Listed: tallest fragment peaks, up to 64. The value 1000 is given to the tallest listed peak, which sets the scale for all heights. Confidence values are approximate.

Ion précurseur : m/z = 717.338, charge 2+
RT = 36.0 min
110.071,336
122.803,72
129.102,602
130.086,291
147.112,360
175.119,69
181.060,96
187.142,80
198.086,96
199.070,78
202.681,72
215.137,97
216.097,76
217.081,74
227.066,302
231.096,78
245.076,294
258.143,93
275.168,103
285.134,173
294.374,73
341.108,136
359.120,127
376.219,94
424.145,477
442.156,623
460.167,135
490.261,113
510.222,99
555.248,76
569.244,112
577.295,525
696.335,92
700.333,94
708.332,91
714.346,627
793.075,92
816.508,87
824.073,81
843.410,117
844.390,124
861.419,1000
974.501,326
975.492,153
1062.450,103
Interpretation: EDNTIFHSNTQK, near certain
Calculated monoisotopic mass: 1432.6583 Da
Cleavages seen: 10 of 11
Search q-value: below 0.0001
From protein: Polypeptide N-acetylgalactosaminyltransferase (MEDL_27625, A0A8S3RZH6)
Residues: 936-947
Observed mass: 1432.661 Da
Fragment annotation: {"110.07": "Imm-H", "129.10": "y_1-H2O", "130.09": "y_1-NH3", "147.11": "y_1", "187.14": "TI-CO internal", "198.09": "NT-H2O internal", "215.14": "TI internal", "216.10": "NT internal", "217.08": "a_2", "227.07": "b_2-H2O", "245.08": "b_2", "258.14": "y_2-NH3", "275.17": "y_2", "285.13": "FH internal", "341.11": "b_3-H2O", "359.12": "b_3", "376.22": "y_3", "442.16": "b_4-H2O", "460.17": "b_4", "490.26": "y_4", "555.25": "b_5-H2O", "577.30": "y_5", "696.34": "y_6-H2O", "708.33": "precursor-H2O 2+", "714.35": "y_6", "843.41": "y_7-H2O", "844.39": "y_7-NH3", "861.42": "y_7", "974.50": "y_8"}

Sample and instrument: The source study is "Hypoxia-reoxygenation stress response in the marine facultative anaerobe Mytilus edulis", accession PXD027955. Taxonomy: Mytilus edulis. Conditions of this sample: material: digestive gland mitochondria; extract: phosphoprotein enrichment; treatment: normoxic control. Digestion enzyme: trypsin. The experiment used Q Exactive as its mass spectrometer.